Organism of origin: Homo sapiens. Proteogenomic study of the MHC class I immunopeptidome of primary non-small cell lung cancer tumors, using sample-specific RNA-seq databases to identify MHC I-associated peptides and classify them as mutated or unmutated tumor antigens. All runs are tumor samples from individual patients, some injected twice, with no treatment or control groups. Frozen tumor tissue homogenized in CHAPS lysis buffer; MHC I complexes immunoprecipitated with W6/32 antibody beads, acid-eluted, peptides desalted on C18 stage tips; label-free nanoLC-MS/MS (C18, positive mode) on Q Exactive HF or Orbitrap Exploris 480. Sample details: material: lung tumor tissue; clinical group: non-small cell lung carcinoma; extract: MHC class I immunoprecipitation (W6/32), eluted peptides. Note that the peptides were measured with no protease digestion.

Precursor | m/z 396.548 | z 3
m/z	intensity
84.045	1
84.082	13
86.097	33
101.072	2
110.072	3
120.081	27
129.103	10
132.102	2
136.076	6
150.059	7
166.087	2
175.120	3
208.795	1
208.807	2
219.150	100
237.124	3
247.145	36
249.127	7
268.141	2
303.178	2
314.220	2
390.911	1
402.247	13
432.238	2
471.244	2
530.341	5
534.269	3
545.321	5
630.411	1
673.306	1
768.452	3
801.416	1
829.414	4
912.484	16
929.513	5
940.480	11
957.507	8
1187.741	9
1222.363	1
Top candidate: QRWDSLVQR
P(correct): 99%
PTMs: none; Bonds covered: 5 of 8; Species: Homo sapiens; Neutral mass: 1186.622 Da
Ion assignments: 84.05 [imm Q-NH3], 86.10 [imm L/I], 101.07 [a1], 175.12 [y1], 268.14 [b2-NH3], 303.18 [y2], 402.25 [y3], 471.24 [b3], 673.31 [b5]